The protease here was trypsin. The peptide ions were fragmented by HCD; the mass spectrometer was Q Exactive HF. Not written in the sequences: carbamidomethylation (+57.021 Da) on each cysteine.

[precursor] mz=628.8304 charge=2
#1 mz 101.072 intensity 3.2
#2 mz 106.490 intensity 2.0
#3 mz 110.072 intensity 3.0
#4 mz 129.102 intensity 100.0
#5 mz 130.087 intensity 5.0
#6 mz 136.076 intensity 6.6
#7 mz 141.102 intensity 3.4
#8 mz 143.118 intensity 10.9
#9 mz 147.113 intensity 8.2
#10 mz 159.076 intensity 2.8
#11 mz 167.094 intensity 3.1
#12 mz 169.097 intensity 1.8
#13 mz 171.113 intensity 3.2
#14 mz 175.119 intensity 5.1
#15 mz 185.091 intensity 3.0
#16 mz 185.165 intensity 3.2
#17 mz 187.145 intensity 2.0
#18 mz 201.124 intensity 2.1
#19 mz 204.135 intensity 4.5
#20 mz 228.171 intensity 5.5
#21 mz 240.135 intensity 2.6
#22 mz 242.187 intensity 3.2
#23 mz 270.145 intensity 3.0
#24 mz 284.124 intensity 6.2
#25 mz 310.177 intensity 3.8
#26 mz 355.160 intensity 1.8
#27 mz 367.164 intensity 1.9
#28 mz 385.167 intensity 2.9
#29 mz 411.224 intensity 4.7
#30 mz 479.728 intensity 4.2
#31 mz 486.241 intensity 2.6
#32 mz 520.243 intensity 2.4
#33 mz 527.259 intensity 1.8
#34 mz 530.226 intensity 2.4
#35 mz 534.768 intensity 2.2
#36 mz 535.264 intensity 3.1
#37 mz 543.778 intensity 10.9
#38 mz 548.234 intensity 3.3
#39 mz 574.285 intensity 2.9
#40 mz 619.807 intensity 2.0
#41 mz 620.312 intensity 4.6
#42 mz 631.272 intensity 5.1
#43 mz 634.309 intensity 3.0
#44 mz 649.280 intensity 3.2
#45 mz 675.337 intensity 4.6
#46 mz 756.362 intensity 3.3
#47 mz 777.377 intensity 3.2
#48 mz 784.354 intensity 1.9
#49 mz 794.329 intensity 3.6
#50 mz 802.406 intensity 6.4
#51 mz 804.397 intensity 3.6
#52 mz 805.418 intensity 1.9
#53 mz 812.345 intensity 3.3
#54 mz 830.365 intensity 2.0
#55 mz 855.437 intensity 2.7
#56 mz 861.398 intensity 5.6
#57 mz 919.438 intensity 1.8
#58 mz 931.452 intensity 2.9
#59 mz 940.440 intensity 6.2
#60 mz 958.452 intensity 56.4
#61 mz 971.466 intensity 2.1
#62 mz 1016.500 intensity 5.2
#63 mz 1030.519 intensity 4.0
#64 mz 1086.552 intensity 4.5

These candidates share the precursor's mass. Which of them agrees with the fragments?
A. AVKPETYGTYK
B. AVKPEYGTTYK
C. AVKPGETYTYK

Answer: C

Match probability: 0.99
Labelled peaks: 129.102 -> y1-H2O, 130.087 -> y1-NH3, 136.076 -> imm(Y), 143.118 -> a2, 147.113 -> y1, 171.113 -> b2, 284.124 -> internal-PGE, 310.177 -> y2, 411.224 -> y3, 479.728 -> y8²⁺, 534.768 -> y9-H2O²⁺, 535.264 -> y9-NH3²⁺, 543.778 -> y9²⁺, 548.234 -> internal-PGETY, 574.285 -> y4, 620.312 -> p-NH3²⁺, 649.280 -> internal-PGETYT, 675.337 -> y5, 861.398 -> y7, 940.440 -> y8-H2O, 958.452 -> y8, 1086.552 -> y9